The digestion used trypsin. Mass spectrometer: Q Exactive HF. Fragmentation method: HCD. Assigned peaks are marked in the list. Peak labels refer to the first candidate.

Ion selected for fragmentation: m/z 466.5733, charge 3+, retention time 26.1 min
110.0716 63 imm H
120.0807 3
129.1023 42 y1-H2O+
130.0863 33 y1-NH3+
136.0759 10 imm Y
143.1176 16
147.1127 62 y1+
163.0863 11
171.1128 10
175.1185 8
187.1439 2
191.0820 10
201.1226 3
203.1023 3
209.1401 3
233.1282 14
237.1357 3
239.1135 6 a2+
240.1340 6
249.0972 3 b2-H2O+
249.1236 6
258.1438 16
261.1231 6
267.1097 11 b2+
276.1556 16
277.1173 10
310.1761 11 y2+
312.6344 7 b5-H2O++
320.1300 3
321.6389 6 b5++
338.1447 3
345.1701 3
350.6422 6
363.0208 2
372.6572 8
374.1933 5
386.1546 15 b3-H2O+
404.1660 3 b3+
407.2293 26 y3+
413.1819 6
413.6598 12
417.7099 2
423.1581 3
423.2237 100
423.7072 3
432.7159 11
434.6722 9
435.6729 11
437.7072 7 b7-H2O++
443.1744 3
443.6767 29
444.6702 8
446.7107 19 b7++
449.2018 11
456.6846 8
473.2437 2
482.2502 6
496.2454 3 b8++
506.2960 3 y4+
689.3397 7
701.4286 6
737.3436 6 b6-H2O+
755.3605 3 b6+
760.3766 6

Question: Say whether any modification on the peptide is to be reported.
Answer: No, there is none to report.

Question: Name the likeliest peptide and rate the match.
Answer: {"HEHHTIHVPYK": "99%"}

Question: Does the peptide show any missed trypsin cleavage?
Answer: Zero.